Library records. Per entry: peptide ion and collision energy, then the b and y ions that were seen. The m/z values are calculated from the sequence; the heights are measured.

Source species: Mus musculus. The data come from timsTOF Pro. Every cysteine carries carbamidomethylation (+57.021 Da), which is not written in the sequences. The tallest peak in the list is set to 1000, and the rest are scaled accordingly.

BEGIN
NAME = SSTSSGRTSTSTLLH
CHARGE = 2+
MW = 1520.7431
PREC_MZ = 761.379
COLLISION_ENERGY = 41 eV
               Peak                 m/z  relative abundance          assignment
===============================================================================
                  1             382.245                1000                  y3
                  2             570.325                 302                  y5
                  3             663.306                 778                  b7
                  4             671.372                 730                  y6
                  5             764.353                 778                  b8
                  6             859.452                 952                  y8
                  7             952.433                 476                 b10
                  8            1015.553                 810                  y9
                  9            1039.465                 540                 b11
END

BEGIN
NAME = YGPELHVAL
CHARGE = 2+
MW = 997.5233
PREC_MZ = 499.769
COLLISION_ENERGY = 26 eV
               Peak                 m/z  relative abundance          assignment
===============================================================================
                  1             318.145                 161                  b3
                  2             439.266                 424                  y4
                  3             447.187                 458                  b4
                  4             552.350                 415                  y5
                  5             681.393                 559                  y6
                  6             697.330                 432                  b6
                  7             778.446                1000                  y7
                  8             796.399                 356                  b7
                  9             835.467                 780                  y8
                 10             867.436                  85                  b8
END

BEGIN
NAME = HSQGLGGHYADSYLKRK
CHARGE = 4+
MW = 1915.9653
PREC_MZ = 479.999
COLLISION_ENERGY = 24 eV
               Peak                 m/z  relative abundance          assignment
===============================================================================
                  1             387.686                 602                b8^2
                  2             397.748                1000                y6^2
                  3             410.178                 265                  b4
                  4             431.309                 779                  y3
                  5             455.261                 608                y7^2
                  6             469.217                 127                b9^2
                  7             490.780                 425                y8^2
                  8             504.736                 552               b10^2
                  9             523.262                 304                  b5
                 10             544.393                 724                  y4
                 11             562.249                 520               b11^2
                 12             572.311                 575                y9^2
                 13             580.284                 116                  b6
                 14             605.765                 729               b12^2
                 15             637.305                 326                  b7
                 16             640.841                 376               y10^2
                 17             669.352                 260               y11^2
                 18             687.297                 718               b13^2
                 19             697.862                 514               y12^2
                 20             707.456                 420                  y5
                 21             754.404                 144               y13^2
                 22             774.364                 332                  b8
                 23             782.915                 387               y14^2
                 24             794.488                 276                  y6
                 25             909.515                 199                  y7
                 26             937.427                 215                  b9
                 27             980.552                 265                  y8
END

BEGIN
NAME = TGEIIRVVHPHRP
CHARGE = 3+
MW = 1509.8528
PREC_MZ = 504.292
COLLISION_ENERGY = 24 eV
               Peak                 m/z  relative abundance          assignment
===============================================================================
                  1             385.232                 885                b7^2
                  2             409.231                 949                  y3
                  3             503.296                 744                b9^2
                  4             506.283                 820                  y4
                  5             555.836                 321                y9^2
                  6             612.378                1000               y10^2
                  7             620.352                 577               b11^2
                  8             643.342                 667                  y5
                  9             670.388                 820                  b6
                 10             676.899                 731               y11^2
                 11             705.410                 833               y12^2
                 12             742.411                 526                  y6
                 13             769.457                 308                  b7
                 14             868.525                 269                  b8
                 15            1005.584                 667                  b9
END

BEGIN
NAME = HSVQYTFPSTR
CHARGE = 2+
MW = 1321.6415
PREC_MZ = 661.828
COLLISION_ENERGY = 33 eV
               Peak                 m/z  relative abundance          assignment
===============================================================================
                  1             324.167                 725                  b3
                  2             452.225                 633                  b4
                  3             460.251                 541                  y4
                  4             607.320                 612                  y5
                  5             615.289                 806                  b5
                  6             708.367                 877                  y6
                  7             716.336                 888                  b6
                  8             863.405                 428                  b7
                  9             871.431                 582                  y7
                 10             999.489                1000                  y8
                 11            1098.558                 653                  y9
END

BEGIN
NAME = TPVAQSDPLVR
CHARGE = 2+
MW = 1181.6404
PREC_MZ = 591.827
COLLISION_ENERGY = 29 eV
               Peak                 m/z  relative abundance          assignment
===============================================================================
                  1             369.213                 457                  b4
                  2             484.324                 552                  y4
                  3             497.272                 352                  b5
                  4             599.351                 514                  y5
                  5             686.383                1000                  y6
                  6             699.331                 286                  b7
                  7             814.442                 190                  y7
                  8             885.479                 533                  y8
                  9             984.547                 467                  y9
END